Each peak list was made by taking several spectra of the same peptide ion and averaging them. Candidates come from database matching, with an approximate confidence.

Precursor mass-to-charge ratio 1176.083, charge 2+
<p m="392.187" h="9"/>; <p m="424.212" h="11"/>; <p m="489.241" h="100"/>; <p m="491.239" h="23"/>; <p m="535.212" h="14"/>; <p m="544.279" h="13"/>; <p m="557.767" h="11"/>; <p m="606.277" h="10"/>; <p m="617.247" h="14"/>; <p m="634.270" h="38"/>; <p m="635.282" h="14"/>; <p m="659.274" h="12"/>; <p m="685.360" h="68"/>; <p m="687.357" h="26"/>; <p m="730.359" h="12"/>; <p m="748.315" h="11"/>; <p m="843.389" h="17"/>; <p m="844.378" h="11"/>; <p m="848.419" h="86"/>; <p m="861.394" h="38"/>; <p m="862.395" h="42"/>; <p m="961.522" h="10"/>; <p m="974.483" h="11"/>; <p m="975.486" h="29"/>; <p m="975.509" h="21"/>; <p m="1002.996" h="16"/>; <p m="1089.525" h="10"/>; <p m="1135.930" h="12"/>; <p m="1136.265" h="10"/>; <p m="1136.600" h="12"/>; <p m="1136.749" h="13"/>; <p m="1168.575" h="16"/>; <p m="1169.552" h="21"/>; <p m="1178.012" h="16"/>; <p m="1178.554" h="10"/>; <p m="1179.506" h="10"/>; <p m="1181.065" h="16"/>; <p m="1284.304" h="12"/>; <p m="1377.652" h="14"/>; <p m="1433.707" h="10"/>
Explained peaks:
mz,ion
392.187,y3 +MNK
489.241,y4 +P
685.360,y6 +PV
848.419,y7 +Y
961.522,y8 +I
1377.652,y12
535.212,b5
634.270,b6 +V
748.315,b7 +N
861.394,b8 +I
974.483,b9 +L
1089.525,b10 +D
617.247,b6-NH3
843.389,b8-H2O
844.378,b8-NH3
606.277,a6
635.282,b6 13C
862.395,b8 13C
Proposed peptide: SFDQGVNILDTAEIYPVPMNK, 99%
Monoisotopic mass: 2350.1515 Da | Intensity explained: 61%

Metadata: The material is from Zea mays. Fragmented by CID.